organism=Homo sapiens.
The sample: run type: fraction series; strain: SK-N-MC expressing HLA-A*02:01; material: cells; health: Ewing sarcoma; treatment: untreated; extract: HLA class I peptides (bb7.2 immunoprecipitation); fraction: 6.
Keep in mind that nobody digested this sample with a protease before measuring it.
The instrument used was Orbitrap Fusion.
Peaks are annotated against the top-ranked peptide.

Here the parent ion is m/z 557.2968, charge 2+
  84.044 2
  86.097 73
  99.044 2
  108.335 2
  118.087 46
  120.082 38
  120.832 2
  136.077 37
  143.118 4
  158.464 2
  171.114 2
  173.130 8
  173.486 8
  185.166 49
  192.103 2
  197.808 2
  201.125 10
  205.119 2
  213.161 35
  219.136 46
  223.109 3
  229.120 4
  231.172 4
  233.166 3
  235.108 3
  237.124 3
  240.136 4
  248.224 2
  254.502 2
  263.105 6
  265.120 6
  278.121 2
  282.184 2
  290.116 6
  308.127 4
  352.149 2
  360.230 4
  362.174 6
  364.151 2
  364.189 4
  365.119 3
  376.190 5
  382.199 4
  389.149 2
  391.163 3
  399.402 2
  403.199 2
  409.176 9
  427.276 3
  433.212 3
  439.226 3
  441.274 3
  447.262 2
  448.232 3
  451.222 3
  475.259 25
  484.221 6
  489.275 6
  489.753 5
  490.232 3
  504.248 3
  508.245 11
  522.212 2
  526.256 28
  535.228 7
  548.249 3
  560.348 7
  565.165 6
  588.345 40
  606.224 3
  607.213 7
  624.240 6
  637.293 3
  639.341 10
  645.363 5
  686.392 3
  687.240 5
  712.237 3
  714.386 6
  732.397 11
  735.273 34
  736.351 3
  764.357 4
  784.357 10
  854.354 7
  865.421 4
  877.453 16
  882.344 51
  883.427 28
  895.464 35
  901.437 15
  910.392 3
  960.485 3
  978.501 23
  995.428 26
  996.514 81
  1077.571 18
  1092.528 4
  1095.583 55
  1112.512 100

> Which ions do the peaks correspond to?
118.09,y(1) +V
219.14,y(2) +T
382.20,y(3) +Y
526.26,y(5) +GS
639.34,y(6) +I
901.44,y(8) +FD
213.16,b(2) +LV
360.23,b(3) +F
475.26,b(4) +D
588.35,b(5) +I
645.36,b(6) +G
732.40,b(7) +S
895.46,b(8) +Y
996.51,b(9) +T
201.13,y(2)-H2O
364.19,y(3)-H2O
451.22,y(4)-H2O
508.25,y(5)-H2O
736.35,y(7)-H2O
883.43,y(8)-H2O
714.39,b(7)-H2O
877.45,b(8)-H2O
978.50,b(9)-H2O
185.17,a(2)
447.26,a(4)
560.35,a(5)
143.12,internal-IG-CO
171.11,internal-IG
229.12,internal-DI
235.11,internal-FD-CO
237.12,internal-YT-CO
263.11,internal-FD
265.12,internal-YT
290.12,internal-GSY-H2O
308.13,internal-GSY
362.17,internal-VFD
376.19,internal-FDI
409.18,internal-GSYT
433.21,internal-FDIG
86.10,L/I immonium
120.08,F immonium
136.08,Y immonium

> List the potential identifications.
LVFDIGSYTV [99%]

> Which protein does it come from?
Actin-like protein 6A (ACTL6A, O96019), residues 14 to 23.

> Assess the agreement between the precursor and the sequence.
Theoretical m/z 557.2950; mass error +3.3 ppm.

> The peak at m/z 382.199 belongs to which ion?
m/z 382.199 corresponds to y(3), i.e. the last 3 residues (YTV), charge 1+.